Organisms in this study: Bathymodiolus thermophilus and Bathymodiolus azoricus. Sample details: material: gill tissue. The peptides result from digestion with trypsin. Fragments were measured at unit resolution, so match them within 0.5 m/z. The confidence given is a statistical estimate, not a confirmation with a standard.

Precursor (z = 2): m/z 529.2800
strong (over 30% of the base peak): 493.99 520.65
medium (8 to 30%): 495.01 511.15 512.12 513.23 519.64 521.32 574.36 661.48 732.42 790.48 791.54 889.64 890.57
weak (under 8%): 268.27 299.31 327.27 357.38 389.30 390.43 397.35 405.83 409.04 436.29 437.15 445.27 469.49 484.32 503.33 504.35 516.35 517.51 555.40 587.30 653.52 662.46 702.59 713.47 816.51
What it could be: {"APVESALNEK": "99%"}
Calculated monoisotopic mass: 1056.5451 Da
Matched intensity: 59%
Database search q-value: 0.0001
Measured neutral mass: 1056.545 Da
Residues whose order the peaks leave open: N8-K10
Interpreted peaks:
m/z 390.43: y3
m/z 503.33: y4
m/z 574.36: y5
m/z 661.48: y6
m/z 790.48: y7
m/z 889.64: y8
m/z 493.99: y9++
m/z 268.27: b3
m/z 397.35: b4
m/z 484.32: b5
m/z 555.40: b6
m/z 520.65: prec-H2O++
m/z 662.46: y6 isotope
m/z 791.54: y7 isotope